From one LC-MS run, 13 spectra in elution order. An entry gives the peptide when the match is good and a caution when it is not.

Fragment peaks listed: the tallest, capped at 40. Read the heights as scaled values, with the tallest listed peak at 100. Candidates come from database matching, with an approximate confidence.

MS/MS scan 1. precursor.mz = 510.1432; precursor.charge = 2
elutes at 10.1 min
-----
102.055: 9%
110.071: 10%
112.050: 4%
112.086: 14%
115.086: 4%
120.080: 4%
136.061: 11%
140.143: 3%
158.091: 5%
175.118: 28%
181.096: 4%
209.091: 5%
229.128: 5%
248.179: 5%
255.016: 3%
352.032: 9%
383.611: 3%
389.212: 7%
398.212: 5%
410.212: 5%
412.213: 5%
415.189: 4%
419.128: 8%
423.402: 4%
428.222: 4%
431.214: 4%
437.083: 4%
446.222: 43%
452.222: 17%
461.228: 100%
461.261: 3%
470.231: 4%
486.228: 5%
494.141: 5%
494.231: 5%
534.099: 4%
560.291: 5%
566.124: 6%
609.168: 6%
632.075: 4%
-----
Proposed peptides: none found

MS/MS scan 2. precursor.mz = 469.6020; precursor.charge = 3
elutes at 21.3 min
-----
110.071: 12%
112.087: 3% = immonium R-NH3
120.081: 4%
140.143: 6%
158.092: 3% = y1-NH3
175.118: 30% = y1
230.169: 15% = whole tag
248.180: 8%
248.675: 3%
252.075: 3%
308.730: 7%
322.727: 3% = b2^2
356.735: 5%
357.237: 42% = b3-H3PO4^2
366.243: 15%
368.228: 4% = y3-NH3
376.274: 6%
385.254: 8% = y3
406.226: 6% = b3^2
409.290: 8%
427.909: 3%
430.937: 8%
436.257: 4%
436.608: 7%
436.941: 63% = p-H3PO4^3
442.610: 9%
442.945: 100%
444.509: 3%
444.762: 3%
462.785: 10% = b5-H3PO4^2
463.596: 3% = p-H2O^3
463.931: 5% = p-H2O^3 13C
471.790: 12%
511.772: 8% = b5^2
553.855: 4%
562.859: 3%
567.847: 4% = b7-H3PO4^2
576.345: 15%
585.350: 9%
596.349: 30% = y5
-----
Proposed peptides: {"[TMT6plex]-GK[TMT6plex]S[Phospho]PNPLR": "uncertain, 45%", "something else": "uncertain, 55%"}

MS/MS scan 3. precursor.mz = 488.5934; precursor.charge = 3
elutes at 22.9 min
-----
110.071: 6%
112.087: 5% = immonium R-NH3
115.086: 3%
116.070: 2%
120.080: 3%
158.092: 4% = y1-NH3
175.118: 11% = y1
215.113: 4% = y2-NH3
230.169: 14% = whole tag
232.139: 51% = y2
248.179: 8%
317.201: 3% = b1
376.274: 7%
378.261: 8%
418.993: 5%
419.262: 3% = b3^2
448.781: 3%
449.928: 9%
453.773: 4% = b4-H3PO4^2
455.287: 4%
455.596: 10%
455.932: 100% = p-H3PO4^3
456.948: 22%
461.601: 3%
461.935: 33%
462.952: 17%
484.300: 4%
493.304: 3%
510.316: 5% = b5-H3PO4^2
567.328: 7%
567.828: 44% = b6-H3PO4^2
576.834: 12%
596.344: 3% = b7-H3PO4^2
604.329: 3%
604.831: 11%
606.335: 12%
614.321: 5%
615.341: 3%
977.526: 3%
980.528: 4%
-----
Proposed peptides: {"[TMT6plex]-SYK[TMT6plex]S[Phospho]LDGR": "probable, 90%"}

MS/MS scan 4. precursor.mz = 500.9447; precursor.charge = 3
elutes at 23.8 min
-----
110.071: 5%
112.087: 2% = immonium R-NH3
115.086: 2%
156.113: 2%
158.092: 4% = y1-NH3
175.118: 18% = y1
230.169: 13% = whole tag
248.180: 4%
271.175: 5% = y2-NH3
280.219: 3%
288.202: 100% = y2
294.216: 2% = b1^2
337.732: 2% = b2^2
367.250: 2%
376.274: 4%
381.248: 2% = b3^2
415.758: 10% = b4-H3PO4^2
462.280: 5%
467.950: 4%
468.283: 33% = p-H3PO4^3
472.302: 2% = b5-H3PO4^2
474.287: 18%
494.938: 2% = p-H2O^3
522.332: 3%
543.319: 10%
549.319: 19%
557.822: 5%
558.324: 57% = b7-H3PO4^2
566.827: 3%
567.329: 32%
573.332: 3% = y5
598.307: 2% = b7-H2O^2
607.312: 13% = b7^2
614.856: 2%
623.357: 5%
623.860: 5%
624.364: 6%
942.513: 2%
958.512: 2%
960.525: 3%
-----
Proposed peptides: {"[TMT6plex]-K[TMT6plex]SSS[Phospho]LGDIR": "probable, 85%", "[TMT6plex]-K[TMT6plex]SS[Phospho]SLGDIR": "outside chance, 10%"}

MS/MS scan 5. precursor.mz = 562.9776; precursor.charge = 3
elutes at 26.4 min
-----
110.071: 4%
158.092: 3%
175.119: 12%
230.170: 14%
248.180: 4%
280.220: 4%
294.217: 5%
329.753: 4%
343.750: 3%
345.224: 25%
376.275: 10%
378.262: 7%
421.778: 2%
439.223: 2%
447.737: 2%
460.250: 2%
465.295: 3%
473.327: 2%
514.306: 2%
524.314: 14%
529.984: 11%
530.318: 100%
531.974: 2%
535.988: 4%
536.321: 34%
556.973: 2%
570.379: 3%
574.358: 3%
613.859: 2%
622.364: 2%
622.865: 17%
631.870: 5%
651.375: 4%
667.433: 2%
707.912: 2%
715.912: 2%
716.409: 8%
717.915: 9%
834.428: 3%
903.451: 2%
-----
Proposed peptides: unidentified

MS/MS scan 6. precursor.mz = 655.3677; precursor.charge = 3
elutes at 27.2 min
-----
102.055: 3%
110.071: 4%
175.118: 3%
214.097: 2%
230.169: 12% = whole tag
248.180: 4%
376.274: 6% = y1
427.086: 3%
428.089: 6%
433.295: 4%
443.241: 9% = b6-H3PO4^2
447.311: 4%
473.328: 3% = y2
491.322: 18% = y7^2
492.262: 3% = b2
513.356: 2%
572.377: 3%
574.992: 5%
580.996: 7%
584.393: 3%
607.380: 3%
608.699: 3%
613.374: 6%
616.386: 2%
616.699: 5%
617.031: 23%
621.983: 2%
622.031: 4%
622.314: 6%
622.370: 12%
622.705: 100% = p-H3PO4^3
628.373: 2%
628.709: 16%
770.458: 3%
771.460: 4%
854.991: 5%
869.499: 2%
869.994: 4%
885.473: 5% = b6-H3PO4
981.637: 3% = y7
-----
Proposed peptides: {"[TMT6plex]-FDRPAS[Phospho]PGVVRPK[TMT6plex]": "probable, 90%"}

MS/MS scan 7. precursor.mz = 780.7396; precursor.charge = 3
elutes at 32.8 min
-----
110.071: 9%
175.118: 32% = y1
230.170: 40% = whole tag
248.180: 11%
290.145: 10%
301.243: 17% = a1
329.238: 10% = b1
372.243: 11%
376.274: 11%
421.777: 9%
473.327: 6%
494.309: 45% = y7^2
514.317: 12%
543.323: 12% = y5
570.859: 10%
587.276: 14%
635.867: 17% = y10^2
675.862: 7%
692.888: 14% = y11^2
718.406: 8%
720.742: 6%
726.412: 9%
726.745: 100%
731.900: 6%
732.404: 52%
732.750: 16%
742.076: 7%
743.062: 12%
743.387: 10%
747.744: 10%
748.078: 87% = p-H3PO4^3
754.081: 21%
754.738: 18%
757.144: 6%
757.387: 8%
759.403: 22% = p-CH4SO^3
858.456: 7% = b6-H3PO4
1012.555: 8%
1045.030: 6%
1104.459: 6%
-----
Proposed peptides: {"[TMT6plex]-VM[Oxidation]LGET[Phospho]NPADSK[TMT6plex]PGTIR": "probable, 90%"}

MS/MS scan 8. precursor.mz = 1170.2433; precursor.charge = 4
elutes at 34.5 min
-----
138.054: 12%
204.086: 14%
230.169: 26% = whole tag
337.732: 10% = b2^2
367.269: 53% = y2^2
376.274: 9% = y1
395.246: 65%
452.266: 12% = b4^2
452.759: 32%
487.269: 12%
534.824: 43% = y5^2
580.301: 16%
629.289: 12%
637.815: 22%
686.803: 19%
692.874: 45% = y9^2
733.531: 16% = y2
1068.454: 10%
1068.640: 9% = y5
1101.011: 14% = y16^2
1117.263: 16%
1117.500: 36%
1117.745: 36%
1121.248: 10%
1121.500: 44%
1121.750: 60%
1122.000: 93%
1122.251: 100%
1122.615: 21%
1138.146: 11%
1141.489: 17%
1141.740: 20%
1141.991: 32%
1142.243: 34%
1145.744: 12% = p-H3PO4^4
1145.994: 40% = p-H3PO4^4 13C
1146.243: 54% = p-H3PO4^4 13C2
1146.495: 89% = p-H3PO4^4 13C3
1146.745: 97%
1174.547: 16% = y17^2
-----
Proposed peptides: {"[TMT6plex]-SK[TMT6plex]NDS[Phospho]ADDFGS[Phospho]DEDNDFGEEQEEDGGSDYGDK[TMT6plex]K[TMT6plex]": "probable, 85%", "something else": "outside chance, 15%"}

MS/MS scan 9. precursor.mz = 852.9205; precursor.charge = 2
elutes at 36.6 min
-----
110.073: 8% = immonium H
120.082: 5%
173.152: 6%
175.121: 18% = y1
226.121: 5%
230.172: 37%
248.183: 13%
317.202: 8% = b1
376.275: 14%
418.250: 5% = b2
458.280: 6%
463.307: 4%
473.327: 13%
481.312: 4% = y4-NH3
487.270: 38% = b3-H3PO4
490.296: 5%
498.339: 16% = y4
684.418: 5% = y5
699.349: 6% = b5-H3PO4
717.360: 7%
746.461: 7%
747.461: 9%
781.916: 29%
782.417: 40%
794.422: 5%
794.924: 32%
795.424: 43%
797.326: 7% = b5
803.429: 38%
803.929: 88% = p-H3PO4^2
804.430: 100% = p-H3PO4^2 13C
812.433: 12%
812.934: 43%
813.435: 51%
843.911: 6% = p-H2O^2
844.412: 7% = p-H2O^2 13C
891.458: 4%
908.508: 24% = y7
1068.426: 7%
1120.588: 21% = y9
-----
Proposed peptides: {"[TMT6plex]-STS[Phospho]PDSHWPLLR": "secure, 98%"}

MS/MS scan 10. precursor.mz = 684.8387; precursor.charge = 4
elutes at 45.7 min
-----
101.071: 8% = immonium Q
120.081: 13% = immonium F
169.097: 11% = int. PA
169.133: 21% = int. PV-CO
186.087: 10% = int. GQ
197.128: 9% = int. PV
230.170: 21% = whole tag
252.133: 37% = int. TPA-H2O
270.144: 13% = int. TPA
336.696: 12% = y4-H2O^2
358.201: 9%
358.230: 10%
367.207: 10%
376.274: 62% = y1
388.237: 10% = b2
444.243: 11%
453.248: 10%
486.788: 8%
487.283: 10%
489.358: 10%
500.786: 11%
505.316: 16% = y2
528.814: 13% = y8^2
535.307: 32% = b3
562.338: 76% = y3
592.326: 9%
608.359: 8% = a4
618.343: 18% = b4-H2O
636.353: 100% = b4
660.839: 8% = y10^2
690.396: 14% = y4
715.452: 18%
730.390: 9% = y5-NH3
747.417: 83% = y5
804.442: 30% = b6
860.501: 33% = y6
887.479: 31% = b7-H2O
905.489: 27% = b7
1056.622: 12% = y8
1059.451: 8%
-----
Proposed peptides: {"[TMT6plex]-SAFTPATLSGSS[Phospho]PS[Phospho]PVLGQGEK[TMT6plex]": "uncertain, 50%", "[TMT6plex]-SAFTPATLS[Phospho]GSSPS[Phospho]PVLGQGEK[TMT6plex]": "outside chance, 20%", "[TMT6plex]-SAFTPATLSGS[Phospho]SPS[Phospho]PVLGQGEK[TMT6plex]": "outside chance, 10%", "[TMT6plex]-SAFTPATLS[Phospho]GSS[Phospho]PSPVLGQGEK[TMT6plex]": "outside chance, 5%"}

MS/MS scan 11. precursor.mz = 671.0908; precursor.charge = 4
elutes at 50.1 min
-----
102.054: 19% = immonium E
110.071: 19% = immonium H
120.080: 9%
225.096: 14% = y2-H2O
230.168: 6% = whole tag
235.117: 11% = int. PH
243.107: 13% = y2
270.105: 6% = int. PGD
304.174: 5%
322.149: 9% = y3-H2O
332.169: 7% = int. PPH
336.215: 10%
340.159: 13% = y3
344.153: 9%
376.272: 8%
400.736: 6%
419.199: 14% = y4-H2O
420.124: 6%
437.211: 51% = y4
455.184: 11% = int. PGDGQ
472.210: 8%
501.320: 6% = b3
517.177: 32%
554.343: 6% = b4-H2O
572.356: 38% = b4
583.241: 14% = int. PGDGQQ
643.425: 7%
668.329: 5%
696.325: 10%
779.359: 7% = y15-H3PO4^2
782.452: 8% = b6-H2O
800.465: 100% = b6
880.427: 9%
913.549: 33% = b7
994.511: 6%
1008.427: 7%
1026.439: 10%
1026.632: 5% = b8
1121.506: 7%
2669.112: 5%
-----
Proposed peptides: {"[TMT6plex]-ALSAVEILPGDGQQLS[Phospho]QDLPPHS": "probable, 90%"}

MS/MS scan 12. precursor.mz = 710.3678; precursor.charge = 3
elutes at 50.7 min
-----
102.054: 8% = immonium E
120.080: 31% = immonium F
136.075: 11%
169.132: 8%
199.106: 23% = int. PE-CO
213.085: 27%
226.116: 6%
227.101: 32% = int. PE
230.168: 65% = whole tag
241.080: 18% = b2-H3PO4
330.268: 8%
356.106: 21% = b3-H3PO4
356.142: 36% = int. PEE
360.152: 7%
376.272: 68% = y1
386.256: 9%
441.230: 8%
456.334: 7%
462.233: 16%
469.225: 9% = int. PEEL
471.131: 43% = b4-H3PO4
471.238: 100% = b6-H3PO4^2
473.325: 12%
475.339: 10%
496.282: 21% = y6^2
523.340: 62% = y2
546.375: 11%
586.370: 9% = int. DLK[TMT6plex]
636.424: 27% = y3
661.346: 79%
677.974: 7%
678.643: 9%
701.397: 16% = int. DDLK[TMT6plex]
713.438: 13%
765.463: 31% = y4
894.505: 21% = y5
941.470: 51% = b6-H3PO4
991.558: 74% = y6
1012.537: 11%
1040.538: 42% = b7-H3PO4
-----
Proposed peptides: {"[Acetyl]-S[Phospho]EDDLK[TMT6plex]VPEELFK[TMT6plex]": "secure, 99%"}

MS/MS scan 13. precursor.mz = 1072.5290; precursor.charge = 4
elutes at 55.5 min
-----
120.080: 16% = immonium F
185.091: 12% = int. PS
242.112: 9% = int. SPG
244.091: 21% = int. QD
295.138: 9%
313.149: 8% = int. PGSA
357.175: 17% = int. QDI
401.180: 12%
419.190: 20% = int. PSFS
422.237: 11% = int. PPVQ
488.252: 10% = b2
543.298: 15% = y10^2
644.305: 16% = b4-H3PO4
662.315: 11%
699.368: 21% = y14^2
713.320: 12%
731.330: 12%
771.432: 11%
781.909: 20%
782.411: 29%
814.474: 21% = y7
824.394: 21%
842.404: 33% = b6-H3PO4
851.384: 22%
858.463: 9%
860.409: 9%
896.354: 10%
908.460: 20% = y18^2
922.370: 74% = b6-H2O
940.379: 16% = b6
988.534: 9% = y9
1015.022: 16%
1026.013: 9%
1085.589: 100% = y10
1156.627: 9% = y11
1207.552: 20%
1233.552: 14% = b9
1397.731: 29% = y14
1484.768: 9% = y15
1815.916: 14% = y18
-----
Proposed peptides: {"[TMT6plex]-EESS[Phospho]PTPPVQDAQDIQDLLVPSFSPGSAPSSPVQTLTR": "uncertain, 45%", "[TMT6plex]-EESSPT[Phospho]PPVQDAQDIQDLLVPSFSPGSAPSSPVQTLTR": "outside chance, 25%", "[TMT6plex]-EES[Phospho]SPTPPVQDAQDIQDLLVPSFSPGSAPSSPVQTLTR": "outside chance, 15%"}

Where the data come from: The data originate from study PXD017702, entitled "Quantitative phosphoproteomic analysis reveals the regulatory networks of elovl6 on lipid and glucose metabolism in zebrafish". Origin (species): Danio rerio. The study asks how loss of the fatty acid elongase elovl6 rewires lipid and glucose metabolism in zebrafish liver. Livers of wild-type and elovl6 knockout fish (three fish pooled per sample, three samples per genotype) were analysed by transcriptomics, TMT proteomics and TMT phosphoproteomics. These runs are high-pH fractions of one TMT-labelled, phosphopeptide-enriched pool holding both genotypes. Experimental condition: material: liver; extract: IMAC phosphopeptide enrichment; tmt mix: wild type and elovl6 knockout livers. Peptides were produced with trypsin as the protease. Instrument: Q Exactive Plus; fragmentation: HCD.